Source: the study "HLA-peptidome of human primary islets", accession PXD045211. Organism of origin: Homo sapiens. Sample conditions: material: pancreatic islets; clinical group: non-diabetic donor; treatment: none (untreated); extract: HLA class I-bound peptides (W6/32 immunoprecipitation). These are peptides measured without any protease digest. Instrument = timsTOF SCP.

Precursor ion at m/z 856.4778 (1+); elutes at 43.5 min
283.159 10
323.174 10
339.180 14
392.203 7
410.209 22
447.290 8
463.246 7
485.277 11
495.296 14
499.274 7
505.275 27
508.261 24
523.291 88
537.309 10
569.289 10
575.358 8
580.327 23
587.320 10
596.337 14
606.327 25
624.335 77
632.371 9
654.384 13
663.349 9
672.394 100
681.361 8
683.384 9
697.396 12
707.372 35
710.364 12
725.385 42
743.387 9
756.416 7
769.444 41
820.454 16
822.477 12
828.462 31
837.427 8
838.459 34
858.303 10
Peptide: SPPGALTTL - firm
Elemental formula: C38H65N9O13
Precursor mass error: +0.4 ppm
Matched intensity: 70%
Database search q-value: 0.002
Taxon: Homo sapiens
Measured neutral mass: 855.471 Da
Labelled peaks: 323.174 int. PPGA; 392.203 b5-H2O; 410.209 b5; 447.290 y4; 495.296 a6; 505.275 b6-H2O; 523.291 b6; 537.309 int. PPGALT; 575.358 y6; 596.337 a7; 606.327 b7-H2O; 624.335 b7; 654.384 y7-H2O; 672.394 y7; 697.396 a8; 707.372 b8-H2O; 725.385 b8; 769.444 y8; 838.459 precursor-H2O